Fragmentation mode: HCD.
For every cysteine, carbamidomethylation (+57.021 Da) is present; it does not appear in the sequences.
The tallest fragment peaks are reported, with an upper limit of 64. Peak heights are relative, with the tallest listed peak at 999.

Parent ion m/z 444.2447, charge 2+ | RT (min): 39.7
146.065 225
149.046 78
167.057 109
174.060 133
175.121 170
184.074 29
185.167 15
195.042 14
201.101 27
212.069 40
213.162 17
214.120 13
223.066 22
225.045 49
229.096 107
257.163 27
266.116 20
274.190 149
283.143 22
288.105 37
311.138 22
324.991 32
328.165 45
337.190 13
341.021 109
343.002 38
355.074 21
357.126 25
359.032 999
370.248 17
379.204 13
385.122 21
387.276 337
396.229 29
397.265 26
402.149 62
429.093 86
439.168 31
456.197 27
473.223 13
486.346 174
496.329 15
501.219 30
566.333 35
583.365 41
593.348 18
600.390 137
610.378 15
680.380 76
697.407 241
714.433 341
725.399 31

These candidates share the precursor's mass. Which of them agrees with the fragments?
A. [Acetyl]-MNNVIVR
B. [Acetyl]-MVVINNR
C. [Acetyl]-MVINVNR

(A)

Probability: 0.99
Matched peaks: {"175.121": "y1", "274.190": "y2", "387.276": "y3", "486.346": "y4", "600.390": "y5", "714.433": "y6", "174.060": "b1", "288.105": "b2", "402.149": "b3", "501.219": "b4", "257.163": "y2-NH3", "370.248": "y3-NH3", "583.365": "y5-NH3", "697.407": "y6-NH3", "385.122": "b3-NH3", "146.065": "a1", "473.223": "a4", "185.167": "VI-CO internal", "201.101": "NN-CO internal", "213.162": "VI internal", "214.120": "NV internal", "229.096": "NN internal", "328.165": "NNV internal"}